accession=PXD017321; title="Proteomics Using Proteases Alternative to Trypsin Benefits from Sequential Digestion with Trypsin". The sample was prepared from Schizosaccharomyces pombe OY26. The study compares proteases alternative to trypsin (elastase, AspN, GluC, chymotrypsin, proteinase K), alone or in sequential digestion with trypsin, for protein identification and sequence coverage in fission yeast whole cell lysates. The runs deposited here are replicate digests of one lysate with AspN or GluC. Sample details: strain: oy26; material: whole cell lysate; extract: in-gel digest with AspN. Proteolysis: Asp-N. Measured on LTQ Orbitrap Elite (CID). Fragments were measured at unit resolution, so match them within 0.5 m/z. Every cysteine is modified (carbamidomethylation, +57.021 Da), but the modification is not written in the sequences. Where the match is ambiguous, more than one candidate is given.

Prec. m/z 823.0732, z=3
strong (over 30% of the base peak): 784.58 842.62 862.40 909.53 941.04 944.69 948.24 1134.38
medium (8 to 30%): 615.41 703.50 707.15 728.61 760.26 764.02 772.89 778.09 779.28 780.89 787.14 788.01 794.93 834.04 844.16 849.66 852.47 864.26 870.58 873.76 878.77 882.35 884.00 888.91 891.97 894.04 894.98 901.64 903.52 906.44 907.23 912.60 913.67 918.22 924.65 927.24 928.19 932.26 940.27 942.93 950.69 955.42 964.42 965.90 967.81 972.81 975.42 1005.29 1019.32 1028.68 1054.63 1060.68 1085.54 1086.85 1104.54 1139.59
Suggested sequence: DEDVEKRFEAYGWNIVRVANG
Confidence: secure, 99%
PTMs: none
Theoretical neutral mass: 2466.1928 Da
Share of listed intensity explained: 13%
Backbone bonds with an ion: 6 of 20
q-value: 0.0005
Protein match: Probable transketolase (SPBC2G5.05, Q9URM2)
Protein positions: 205-225
Taxon: Schizosaccharomyces pombe
Neutral mass: 2466.198 Da
Ion assignments: y6+ = 615.41, y7+ = 728.61, y8+ = 842.62, b14++ = 870.58, b15++ = 927.24, y17++ = 1005.29, y9+ = 1028.68, b17++ or y18++ = 1054.63, y10+ = 1085.54